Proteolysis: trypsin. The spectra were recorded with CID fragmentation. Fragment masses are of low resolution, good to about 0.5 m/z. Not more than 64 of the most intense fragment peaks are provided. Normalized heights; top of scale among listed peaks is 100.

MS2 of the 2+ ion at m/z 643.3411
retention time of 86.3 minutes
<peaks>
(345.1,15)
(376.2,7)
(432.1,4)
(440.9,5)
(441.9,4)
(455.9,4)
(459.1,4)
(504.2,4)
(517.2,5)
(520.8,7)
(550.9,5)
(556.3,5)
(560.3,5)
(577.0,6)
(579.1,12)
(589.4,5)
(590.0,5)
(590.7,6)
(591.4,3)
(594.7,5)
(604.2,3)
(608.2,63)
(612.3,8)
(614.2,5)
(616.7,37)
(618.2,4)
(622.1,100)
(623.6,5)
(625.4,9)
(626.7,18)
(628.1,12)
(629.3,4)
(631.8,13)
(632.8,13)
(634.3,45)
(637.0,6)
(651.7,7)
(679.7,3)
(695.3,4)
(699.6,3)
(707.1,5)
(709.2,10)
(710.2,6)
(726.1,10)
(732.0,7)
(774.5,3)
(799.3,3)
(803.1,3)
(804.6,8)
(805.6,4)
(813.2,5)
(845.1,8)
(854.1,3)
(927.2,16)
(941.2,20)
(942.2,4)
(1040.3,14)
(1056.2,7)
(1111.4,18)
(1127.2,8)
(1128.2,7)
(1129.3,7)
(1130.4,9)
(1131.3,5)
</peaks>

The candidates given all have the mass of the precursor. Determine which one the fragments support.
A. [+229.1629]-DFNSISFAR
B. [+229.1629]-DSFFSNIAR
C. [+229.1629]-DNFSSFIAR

B
Matching the b and y ions to the spectrum gives 4 for A, 12 for B and 6 for C.

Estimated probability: 99%
Explained peaks: 707.1 y6 | 941.2 y8 | 345.1 b1 | 432.1 b2 | 579.1 b3 | 726.1 b4 | 813.2 b5 | 927.2 b6 | 1040.3 b7 | 1111.4 b8 | 634.3 precursor-H2O^2+ | 942.2 y8 13C